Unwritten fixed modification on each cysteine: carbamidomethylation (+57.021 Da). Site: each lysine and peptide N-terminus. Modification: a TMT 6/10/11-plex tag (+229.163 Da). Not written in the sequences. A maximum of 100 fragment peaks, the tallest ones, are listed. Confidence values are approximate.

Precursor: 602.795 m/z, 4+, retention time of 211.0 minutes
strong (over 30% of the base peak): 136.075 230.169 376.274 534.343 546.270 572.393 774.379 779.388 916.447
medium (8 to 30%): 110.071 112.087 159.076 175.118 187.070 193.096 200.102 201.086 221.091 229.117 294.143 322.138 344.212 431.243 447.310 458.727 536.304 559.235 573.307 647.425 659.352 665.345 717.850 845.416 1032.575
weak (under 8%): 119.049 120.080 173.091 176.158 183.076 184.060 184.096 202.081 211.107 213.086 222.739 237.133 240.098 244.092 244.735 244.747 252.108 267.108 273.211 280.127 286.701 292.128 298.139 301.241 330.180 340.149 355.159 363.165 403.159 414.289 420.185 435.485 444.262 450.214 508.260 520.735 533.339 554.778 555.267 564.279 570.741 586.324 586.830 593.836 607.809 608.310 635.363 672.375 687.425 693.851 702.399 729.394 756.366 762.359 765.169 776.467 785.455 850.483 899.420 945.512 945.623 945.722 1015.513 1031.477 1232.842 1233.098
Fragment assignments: y1 (376.274), y2 (536.304), y3 (665.345), y4 (779.388), y5 (916.447), y5++ (458.727), y6 (1015.513), y6++ (508.260), y8++ (607.809), y10++ (717.850), b1 (344.212), b2 (431.243), b3 (546.270), b4 (659.352), b5 (774.379), b6 (845.416), b8 (1031.477), y4-NH3 (762.359), y5-NH3 (899.420), y5-NH3++ (450.214), b5-H2O (756.366), internal DA-CO (159.076), internal AE-CO (173.091), internal AE-H2O (183.076), internal DA (187.070), internal GY-CO (193.096), internal AQ (200.102), internal AE (201.086), internal GY (221.091), internal DL (229.117), internal VH (237.133), internal NE (244.092), internal HN (252.108), internal GYA (292.128), internal YAQ (363.165), internal GYAQ (420.185), imm H (110.071), imm Y (136.075), cleaved tag (230.169), y8++ isotope (608.310)
ID: NSDLDAEGYAQVHNECK (high, 99%)
Theoretical neutral mass: 2407.1480 Da; Share of listed intensity explained: 66%; Bond coverage: 15 of 16; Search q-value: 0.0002; Protein's organism: Chlamydomonas reinhardtii; Neutral mass: 2407.151 Da; Residues the ladder does not order: A10-Q11

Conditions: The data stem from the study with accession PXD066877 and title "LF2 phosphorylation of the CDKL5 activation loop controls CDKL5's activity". Sample: Chlamydomonas reinhardtii. The proteins underwent trypsin digestion. Fragmentation type: HCD.